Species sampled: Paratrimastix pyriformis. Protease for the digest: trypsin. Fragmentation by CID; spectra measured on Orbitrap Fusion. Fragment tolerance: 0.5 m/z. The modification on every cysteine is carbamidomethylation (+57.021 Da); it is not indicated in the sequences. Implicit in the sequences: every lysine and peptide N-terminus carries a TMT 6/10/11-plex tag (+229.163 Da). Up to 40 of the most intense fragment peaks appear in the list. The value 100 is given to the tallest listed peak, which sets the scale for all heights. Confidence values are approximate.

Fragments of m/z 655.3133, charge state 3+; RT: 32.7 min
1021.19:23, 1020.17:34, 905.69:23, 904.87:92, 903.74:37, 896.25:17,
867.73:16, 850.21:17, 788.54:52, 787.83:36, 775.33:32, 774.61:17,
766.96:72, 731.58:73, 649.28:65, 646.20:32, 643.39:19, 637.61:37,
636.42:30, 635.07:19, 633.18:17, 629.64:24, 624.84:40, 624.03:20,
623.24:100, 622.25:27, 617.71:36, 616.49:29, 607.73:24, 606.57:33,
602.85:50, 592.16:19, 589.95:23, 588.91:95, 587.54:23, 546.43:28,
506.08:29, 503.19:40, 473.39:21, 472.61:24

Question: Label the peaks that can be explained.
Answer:
472.61: b7(2+)
503.19: y4
588.91: y10(2+)
646.20: y11(2+)
649.28: prec-18(3+)
731.58: b12(2+)
766.96: b13(2+)
775.33: y14(2+)

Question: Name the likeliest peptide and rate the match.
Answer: GEGEADRPHGPEAPCR - 98%

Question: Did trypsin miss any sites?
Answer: The peptide contains none.